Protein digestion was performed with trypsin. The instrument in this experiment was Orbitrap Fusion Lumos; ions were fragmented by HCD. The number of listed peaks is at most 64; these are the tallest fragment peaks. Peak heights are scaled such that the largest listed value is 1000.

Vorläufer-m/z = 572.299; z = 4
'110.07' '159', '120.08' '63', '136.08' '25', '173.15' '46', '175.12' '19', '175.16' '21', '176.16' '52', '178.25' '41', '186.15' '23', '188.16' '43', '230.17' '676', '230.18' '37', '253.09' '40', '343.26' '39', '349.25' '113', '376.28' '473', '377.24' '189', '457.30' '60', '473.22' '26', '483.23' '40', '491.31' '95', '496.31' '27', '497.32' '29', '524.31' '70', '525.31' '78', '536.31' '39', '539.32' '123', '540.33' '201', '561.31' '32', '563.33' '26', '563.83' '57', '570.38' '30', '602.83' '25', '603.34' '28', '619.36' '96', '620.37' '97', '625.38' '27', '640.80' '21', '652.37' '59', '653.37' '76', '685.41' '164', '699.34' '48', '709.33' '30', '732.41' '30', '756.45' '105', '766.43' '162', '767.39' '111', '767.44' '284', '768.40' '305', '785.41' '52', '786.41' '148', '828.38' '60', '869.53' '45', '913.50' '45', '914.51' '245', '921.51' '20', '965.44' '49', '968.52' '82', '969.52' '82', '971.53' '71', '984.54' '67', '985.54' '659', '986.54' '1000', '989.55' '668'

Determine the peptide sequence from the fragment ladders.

Precursor m/z 572.299 at 4+ works out to 2285.167 Da neutral mass.

y fragments, read from the C-terminus, starting with one water and one proton (19.018):
y1 376.28: +357.26 = K(+229.16)
y2 536.31: +160.03 = C(+57.02)
y3 699.34: +163.03 = M(+31.99)
y4 828.38: +129.04 = E
y5 965.44: +137.06 = H
Spacing between the final y ion and MH+: 1320.73 = unidentified residues

With a proton (1.007) as the starting point, the b ladder from the N-terminus reads:
b1 343.26: +342.25 = L/I with the terminal +229.16
b2 457.30: +114.04 = N
b3 570.38: +113.08 = L/I
b4 685.41: +115.03 = D
b5 756.45: +71.04 = A
b6 869.53: +113.08 = L/I

Given the precursor mass, the b ion at 869.53 and the y ion at 965.44 break bonds that are 452.21 apart: unidentified residues

Together the steps give (+229.16)-LNLDAL<gap 452.21>HEM(+31.99)C(+57.02)K(+229.16), with each open stretch written as its mass. Mass does not tell L from I, so L stands for either.

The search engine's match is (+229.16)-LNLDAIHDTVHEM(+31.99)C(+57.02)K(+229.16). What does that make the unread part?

Gap 452.21 -> HDTV (452.202)
Calculated mass 2285.155 Da; observed 2285.167 Da.

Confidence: fairly confident, 90%
Peaks accounted for: 376.28 = y1 +K(+229.16), 536.31 = y2 +C(+57.02), 699.34 = y3 +M(+31.99), 828.38 = y4 +E, 965.44 = y5 +H, 483.23 = y5^2, 640.80 = y8^2 +DTV, 709.33 = y9^2 +H, 473.22 = y9^3, 343.26 = b1 +(+229.16)-L, 457.30 = b2 +N, 570.38 = b3 +L, 685.41 = b4 +D, 756.45 = b5 +A, 869.53 = b6 +I, 561.31 = b8^2 +HD, 602.83 = b9-18^2, 652.37 = b10-18^2, 110.07 = immonium H, 230.17 = whole tag, 603.34 = b9-18^2 iso1